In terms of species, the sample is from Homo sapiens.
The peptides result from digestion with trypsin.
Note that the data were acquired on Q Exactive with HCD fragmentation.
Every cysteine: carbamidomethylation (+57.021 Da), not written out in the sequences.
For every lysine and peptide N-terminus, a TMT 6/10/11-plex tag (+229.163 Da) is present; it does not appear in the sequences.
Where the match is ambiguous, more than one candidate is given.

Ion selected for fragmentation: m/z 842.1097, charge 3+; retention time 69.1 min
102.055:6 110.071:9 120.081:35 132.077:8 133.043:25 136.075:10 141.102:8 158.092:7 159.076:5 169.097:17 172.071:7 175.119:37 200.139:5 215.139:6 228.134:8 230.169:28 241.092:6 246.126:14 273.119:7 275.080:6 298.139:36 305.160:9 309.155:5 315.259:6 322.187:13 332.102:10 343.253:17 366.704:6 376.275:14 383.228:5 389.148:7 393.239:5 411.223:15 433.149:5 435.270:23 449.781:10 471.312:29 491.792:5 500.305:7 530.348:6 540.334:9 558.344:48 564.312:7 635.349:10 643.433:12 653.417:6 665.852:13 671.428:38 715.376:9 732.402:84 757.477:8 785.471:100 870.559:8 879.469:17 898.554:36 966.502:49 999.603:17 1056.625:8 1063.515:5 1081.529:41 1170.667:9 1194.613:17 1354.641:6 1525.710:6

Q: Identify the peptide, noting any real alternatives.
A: LQSLNLTGNCLDSFPAELFR
Confidence in the match: 0.99

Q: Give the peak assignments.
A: imm. E = 102.06 | imm. F = 120.08 | imm. C(cam) = 133.04 | PA-CO internal = 141.10 | y1-NH3 = 158.09 | TG internal = 159.08 | PA internal = 169.10 | GN internal = 172.07 | y1 = 175.12 | LN-CO internal = 200.14 | LT internal = 215.14 | LN internal = 228.13 | whole tag = 230.17 | TGN internal = 273.12 | NC internal = 275.08 | PAE internal = 298.14 | y2-NH3 = 305.16 | a1 = 315.26 | y2 = 322.19 | GNC internal = 332.10 | b1 = 343.25 | y6²⁺ = 366.70 | CLD internal = 389.15 | PAEL internal = 411.22 | TGNC internal = 433.15 | y3 = 435.27 | b2 = 471.31 | a3 = 530.35 | b3-H2O = 540.33 | b3 = 558.34 | y4 = 564.31 | y5 = 635.35 | a4 = 643.43 | b4-H2O = 653.42 | b4 = 671.43 | y6-NH3 = 715.38 | y6 = 732.40 | a5 = 757.48 | b5 = 785.47 | a6 = 870.56 | y7 = 879.47 | b6 = 898.55 | y8 = 966.50 | b7 = 999.60 | b8 = 1056.63 | y9-H2O = 1063.52 | y9 = 1081.53 | b9 = 1170.67 | y10 = 1194.61 | y11 = 1354.64 | y13 = 1525.71

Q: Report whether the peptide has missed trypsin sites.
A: Missed sites: 0.

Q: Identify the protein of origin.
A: Leucine-rich repeat-containing protein 47 (LRRC47, Q8N1G4), residues 155 to 174.

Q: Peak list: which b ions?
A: b1, b2, b3, b4, b5, b6, b7, b8 and b9.